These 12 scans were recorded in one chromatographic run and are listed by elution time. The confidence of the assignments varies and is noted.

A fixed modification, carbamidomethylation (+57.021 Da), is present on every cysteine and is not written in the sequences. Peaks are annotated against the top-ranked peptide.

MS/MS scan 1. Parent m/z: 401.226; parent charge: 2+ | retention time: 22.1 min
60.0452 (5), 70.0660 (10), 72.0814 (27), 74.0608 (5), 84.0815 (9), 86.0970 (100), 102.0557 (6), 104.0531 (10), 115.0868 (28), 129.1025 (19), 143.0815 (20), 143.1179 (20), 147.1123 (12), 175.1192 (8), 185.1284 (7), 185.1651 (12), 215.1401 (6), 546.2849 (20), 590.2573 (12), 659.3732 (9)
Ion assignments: no assignments
Match: no peptide assigned

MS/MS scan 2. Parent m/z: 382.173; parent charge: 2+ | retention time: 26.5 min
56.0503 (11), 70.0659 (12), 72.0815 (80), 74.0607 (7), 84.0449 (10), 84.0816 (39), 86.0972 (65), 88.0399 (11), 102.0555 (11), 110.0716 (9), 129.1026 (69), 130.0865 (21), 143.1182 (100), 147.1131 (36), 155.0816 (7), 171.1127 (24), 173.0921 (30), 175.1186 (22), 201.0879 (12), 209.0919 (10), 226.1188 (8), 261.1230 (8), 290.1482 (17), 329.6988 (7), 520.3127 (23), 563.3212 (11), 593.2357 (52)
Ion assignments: no assignments
Match: unassigned

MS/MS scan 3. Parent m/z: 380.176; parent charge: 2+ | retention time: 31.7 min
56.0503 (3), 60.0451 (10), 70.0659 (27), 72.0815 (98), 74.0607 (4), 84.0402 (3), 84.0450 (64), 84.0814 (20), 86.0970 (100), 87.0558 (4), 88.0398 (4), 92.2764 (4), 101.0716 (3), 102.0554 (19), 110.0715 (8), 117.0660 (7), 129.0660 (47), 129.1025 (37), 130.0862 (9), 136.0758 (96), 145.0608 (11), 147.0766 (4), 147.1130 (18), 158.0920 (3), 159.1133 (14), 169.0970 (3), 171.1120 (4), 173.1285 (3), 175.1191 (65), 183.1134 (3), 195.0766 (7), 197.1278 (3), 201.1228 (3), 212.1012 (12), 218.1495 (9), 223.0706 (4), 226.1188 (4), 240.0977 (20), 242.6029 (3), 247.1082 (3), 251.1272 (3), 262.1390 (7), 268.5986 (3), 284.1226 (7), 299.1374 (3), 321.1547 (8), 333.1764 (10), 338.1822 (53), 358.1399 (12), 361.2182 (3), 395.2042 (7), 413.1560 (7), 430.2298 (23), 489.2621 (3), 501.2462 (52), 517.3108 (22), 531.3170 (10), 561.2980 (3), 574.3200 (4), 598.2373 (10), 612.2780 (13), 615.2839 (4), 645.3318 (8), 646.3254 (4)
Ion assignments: y1 +R (175.1191) | y2 +Y (338.1822) | y3 +G (395.2042) | y5 +GY (615.2839) | b2 +SG (145.0608) | y1-NH3 (158.0920) | y2-NH3 (321.1547) | a1 (60.0451) | a2 (117.0660) | imm(Y) (136.0758)
Match: SGGYGYR
Probability: 45%
Other possibilities: none

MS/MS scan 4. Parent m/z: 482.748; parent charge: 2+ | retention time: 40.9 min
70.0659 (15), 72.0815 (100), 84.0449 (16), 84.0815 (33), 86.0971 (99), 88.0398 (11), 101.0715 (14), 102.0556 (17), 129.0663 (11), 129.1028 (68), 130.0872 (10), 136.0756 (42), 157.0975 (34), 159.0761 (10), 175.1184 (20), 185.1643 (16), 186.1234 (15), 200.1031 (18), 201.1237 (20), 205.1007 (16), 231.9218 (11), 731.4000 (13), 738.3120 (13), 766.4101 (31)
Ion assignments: no assignments
Match: none found

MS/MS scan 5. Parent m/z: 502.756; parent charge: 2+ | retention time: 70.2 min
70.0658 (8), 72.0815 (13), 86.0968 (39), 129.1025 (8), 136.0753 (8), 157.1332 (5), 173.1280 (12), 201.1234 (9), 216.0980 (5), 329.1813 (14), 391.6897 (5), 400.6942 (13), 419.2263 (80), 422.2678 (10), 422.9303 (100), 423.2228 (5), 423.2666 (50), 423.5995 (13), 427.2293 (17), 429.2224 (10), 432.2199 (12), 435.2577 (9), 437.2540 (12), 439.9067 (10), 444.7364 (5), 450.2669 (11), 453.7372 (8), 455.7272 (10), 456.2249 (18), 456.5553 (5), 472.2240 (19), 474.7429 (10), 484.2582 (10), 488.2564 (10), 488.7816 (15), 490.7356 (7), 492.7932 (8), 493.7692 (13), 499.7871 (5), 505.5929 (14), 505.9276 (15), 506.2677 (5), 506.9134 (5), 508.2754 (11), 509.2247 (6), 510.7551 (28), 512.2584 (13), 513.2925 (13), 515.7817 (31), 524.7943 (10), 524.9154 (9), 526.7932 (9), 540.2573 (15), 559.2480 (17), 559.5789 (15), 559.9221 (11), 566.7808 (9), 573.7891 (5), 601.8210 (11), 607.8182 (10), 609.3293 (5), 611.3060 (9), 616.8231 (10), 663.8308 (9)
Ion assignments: no assignments
Match: no peptide assigned

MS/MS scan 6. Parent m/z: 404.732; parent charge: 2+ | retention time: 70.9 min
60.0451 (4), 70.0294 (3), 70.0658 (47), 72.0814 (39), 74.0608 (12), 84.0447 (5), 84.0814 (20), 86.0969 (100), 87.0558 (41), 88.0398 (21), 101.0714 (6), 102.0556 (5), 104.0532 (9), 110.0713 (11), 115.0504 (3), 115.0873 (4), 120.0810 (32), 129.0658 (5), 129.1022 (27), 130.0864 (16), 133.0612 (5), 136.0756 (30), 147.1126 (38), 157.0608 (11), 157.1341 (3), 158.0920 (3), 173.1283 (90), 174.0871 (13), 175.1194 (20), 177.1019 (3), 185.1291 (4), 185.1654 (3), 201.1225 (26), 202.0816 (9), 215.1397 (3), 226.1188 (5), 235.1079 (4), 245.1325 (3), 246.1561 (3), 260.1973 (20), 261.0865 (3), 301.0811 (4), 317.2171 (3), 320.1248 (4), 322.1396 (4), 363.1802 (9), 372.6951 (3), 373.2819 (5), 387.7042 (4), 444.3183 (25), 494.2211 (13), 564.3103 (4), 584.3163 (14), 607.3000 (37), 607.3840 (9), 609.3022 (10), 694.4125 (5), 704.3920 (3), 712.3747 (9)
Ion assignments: y1 +K (147.1126) | y2 +I (260.1973) | y3 +L (373.2819) | y4 +A (444.3183) | y5 +Y (607.3840) | y6 +S (694.4125) | b2 +NS (202.0816) | y1-H2O (129.1022) | y1-NH3 (130.0864) | a1 (87.0558) | a2 (174.0871) | internal-SYA (322.1396) | imm(S) (60.0451) | imm(K-NH3) (84.0814) | imm(L/I) (86.0969) | imm(Y) (136.0756)
Match: NSYALIK
Probability: 95%
Other possibilities: none
Matched intensity: 42% | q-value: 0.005 | Order taken from the database: none

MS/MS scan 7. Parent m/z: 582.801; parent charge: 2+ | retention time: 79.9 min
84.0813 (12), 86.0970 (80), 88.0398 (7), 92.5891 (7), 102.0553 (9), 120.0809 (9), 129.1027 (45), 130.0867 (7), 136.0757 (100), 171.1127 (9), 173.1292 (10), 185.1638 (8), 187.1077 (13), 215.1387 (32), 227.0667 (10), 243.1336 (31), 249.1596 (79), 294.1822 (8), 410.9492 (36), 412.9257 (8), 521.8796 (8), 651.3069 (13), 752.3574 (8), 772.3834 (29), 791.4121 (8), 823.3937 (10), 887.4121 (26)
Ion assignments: no assignments
Match: no confident match

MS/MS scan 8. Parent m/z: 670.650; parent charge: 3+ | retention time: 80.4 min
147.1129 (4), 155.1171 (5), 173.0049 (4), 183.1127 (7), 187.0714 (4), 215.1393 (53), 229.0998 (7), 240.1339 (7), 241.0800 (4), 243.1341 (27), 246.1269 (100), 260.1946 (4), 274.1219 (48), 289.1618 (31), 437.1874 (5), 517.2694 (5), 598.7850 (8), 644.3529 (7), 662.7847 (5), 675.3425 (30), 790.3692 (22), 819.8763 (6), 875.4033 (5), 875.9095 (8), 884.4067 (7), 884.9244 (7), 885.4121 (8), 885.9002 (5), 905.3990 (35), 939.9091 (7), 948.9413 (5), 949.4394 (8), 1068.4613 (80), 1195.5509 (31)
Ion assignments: y1 +K (147.1129) | y2 +L (260.1946) | y10 (1195.5509) | y14++ (819.8763) | y15++ +E (884.4067) | y16++ +E (948.9413) | b2 +LE (243.1341) | y15-H2O++ (875.4033) | y15-NH3++ (875.9095) | y16-H2O++ (939.9091) | a2 (215.1393) | y16++ M+1 (949.4394)
Match: LEEGEEKPPTTCESYLK
Probability: 90%
Other possibilities: none
Matched intensity: 28% | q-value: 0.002 | Order taken from the database: G4-K7, P8-Y15

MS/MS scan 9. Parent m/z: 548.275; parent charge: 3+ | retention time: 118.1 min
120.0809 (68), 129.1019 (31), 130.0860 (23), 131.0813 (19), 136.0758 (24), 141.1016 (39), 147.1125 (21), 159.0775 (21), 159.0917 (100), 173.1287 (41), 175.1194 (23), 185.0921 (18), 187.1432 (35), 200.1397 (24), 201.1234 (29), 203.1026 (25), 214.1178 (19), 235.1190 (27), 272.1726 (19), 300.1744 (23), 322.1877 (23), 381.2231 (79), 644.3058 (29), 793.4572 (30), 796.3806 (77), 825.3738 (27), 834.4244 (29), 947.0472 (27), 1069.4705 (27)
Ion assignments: no assignments
Match: not identified

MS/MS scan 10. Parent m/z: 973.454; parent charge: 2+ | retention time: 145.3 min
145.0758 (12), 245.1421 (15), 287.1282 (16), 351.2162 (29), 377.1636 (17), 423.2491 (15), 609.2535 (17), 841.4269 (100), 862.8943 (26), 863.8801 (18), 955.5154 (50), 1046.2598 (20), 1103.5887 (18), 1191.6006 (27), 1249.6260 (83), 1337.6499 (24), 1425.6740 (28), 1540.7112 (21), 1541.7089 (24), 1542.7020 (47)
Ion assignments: no assignments
Match: unidentified

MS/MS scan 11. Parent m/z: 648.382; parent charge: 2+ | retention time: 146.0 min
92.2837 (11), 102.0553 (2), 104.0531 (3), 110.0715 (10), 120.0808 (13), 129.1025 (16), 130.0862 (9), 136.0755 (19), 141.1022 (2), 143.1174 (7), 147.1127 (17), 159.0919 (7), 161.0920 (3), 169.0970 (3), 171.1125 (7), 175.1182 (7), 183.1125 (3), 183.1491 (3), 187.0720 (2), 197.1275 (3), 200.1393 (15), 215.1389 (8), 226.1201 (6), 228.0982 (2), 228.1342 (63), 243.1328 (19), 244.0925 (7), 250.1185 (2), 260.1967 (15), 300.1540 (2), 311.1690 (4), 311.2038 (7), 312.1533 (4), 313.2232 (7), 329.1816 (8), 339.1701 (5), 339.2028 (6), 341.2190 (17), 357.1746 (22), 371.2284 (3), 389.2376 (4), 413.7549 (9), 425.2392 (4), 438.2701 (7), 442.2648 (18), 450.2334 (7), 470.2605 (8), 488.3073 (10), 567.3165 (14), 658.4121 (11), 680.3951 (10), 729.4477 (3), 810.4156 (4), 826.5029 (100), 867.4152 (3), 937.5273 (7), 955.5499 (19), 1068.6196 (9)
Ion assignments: y1 +K (147.1127) | y2 +I (260.1967) | y3 +E (389.2376) | y4 +V (488.3073) | y6 +GI (658.4121) | y7 +A (729.4477) | y8 +P (826.5029) | y8++ (413.7549) | y9 +E (955.5499) | y10 +L (1068.6196) | b3 +GGI (228.1342) | b4 +L (341.2190) | b5 +E (470.2605) | b6 +P (567.3165) | y1-H2O (129.1025) | y1-NH3 (130.0862) | y3-H2O (371.2284) | y9-H2O (937.5273) | a3 (200.1393) | a4 (313.2232) | a5 (442.2648) | internal-PA-CO (141.1022) | internal-GI-CO (143.1174) | internal-PA (169.0970) | internal-GI (171.1125) | internal-LE-CO (215.1389) | internal-PAG (226.1201) | internal-LE (243.1328) | internal-PAGI (339.2028) | internal-PAGIV (438.2701) | imm(E) (102.0553)
Match: GGILEPAGIVEIK
Probability: 99%
Other possibilities: none
Matched intensity: 72% | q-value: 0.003 | Order taken from the database: G1-I3, G8-I9

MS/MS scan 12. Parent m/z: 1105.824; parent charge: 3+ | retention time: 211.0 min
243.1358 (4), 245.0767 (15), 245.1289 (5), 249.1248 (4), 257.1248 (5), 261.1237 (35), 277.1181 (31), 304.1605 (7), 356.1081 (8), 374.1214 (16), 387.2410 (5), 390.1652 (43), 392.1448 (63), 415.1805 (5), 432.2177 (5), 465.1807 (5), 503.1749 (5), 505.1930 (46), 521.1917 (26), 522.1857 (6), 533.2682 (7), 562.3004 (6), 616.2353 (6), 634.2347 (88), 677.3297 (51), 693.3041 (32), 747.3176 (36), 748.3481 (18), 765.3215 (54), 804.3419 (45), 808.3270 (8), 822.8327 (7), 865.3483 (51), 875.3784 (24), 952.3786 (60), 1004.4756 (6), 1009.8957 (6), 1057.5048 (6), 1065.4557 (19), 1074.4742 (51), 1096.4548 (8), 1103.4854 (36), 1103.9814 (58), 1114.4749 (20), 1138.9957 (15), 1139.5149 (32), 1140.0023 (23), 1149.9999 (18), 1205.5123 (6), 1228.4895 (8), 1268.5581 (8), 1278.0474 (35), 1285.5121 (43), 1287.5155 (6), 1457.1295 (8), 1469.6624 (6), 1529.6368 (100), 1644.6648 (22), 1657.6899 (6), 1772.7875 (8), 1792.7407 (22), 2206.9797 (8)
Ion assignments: no assignments
Match: unknown

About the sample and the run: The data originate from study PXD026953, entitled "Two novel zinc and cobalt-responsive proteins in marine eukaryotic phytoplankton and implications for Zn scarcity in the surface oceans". The sample: organism: Thalassiosira pseudonana; strain: CCMP1335; material: whole cells; treatment: zinc added (no cobalt); time: log phase; medium: EDTA-buffered trace metal seawater medium. The digesting enzyme was trypsin. Instrument for these spectra: Q Exactive.